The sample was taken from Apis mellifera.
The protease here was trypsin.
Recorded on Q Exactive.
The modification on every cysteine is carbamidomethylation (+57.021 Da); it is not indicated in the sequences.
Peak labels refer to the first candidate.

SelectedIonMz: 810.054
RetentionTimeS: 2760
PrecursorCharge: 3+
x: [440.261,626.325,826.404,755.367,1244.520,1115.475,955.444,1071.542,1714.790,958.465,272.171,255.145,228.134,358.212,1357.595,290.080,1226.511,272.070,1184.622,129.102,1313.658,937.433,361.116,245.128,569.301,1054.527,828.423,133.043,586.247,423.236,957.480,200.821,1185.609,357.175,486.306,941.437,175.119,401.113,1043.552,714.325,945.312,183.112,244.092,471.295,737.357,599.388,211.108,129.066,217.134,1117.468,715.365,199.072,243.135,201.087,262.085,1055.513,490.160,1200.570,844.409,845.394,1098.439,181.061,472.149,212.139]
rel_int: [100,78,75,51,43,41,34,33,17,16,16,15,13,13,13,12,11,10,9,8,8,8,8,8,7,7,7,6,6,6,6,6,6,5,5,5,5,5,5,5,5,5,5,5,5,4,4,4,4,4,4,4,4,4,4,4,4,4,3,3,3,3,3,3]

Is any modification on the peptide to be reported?
No modification to report.

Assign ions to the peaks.
175.119 y1 | 272.171 y2 | 440.261 y4 | 569.301 y5 | 626.325 y6 | 755.367 y7 | 826.404 y8 | 955.444 y9 | 1115.475 y10 | 1244.520 y11 | 1357.595 y12 | 1714.790 y15 | 228.134 b2 | 357.175 b3 | 586.247 b5 | 958.465 b8 | 1071.542 b9 | 1184.622 b10 | 1313.658 b11 | 737.357 b12²⁺ | 255.145 y2-NH3 | 423.236 y4-NH3 | 937.433 y9-H2O | 1098.439 y10-NH3 | 1226.511 y11-H2O | 211.108 b2-NH3 | 941.437 b8-NH3 | 1054.527 b9-NH3 | 1043.552 a9 | 201.087 internal EA | 217.134 internal PF-CO | 243.135 internal IE | 244.092 internal NE | 245.128 internal PF | 262.085 internal EC-CO | 272.070 internal EC-H2O | 290.080 internal EC | 358.212 internal PFL | 361.116 internal CEA | 471.295 internal PFLI | 486.306 internal KPFL | 490.160 internal ECEA | 133.043 C(cam) immonium

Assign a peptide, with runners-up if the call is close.
INENDKPFLIECEAEGEPAPR
Estimated probability: 0.99

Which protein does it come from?
Neuroglian isoform X1 (411829, A0A7M7MKH7), residues 43 to 63.

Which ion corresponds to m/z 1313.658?
m/z 1313.658: b11, the first 11 residues (INENDKPFLIE), charge 1+.

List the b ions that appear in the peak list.
b2, b3, b5, b8, b9, b10, b11 and b12.